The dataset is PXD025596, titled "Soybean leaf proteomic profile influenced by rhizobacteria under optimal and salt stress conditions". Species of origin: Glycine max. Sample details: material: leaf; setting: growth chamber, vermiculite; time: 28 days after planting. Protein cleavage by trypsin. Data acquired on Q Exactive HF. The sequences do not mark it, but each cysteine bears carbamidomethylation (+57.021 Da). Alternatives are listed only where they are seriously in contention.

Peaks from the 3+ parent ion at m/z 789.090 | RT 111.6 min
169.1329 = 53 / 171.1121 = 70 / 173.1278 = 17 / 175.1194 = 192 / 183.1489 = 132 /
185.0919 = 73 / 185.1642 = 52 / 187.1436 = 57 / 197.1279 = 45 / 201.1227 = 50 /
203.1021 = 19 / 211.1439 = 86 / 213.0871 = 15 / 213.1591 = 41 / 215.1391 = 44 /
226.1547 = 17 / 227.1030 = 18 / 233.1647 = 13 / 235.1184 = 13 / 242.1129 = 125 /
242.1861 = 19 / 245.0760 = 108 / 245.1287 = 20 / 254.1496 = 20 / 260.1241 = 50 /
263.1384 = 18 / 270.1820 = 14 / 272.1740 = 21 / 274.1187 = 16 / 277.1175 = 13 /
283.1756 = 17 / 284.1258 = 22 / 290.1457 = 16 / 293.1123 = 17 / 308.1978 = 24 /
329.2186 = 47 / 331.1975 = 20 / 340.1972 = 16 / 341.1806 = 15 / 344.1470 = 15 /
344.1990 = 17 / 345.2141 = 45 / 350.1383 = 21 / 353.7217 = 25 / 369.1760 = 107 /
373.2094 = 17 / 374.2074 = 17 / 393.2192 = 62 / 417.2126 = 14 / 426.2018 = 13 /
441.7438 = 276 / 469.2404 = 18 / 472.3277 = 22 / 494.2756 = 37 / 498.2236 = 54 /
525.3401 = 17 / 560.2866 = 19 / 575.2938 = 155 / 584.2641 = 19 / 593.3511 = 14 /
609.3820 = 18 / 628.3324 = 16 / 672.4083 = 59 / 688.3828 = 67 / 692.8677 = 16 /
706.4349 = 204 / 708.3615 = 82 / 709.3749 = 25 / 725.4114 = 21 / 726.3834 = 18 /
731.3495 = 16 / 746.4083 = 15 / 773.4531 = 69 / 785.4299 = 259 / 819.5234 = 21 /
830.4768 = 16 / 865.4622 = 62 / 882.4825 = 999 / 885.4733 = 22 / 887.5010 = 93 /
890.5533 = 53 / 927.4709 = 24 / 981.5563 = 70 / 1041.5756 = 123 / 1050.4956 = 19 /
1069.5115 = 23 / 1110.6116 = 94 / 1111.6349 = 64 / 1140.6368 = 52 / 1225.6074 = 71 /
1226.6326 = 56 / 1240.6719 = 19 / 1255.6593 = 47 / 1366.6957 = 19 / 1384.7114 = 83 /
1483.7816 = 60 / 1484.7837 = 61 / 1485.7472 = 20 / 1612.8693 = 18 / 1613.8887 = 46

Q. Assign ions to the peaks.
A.
- y1, 175.1194
- y2, 290.1457
- y4, 575.2938
- y5, 688.3828
- y6, 785.4299
- y6 2+, 393.2192
- y7, 882.4825
- y7 2+, 441.7438
- y8, 981.5563
- y10, 1225.6074
- b2, 242.1861
- b3, 329.2186
- b5, 525.3401
- b6, 672.4083
- b7, 773.4531
- b8, 830.4768
- b9, 887.5010
- b11, 1041.5756
- b12, 1140.6368
- b13, 1255.6593
- b13 2+, 628.3324
- b14, 1384.7114
- b14 2+, 692.8677
- b15, 1483.7816
- y7-NH3, 865.4622
- b14-H2O, 1366.6957
- internal PV-CO, 169.1329
- internal LS-CO, 173.1278
- internal PI-CO, 183.1489
- internal SP, 185.0919
- internal PV, 197.1279
- internal LS, 201.1227
- internal PI, 211.1439
- internal DE, 245.0760
- internal PGV, 254.1496
- internal PPI, 308.1978
- internal VDE, 344.1470
- internal PVF, 344.1990
- internal PGVD, 369.1760
- internal PPIW, 494.2756
- internal PGVDE, 498.2236
- b15 isotope, 1484.7837

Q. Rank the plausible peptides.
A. {"KLSPVFTGGPGVDEVPPIWVDR": "confident"}
Likely interfering peptide: TTGIVLDSGDGVSHTVPIYEGYALPHAILR (4+, m/z 788.67): b2 203.1021, b3 260.1241, b4 373.2094, y4 472.3277, y5 609.3820, y6 706.4349, y7 819.5234, y8 890.5533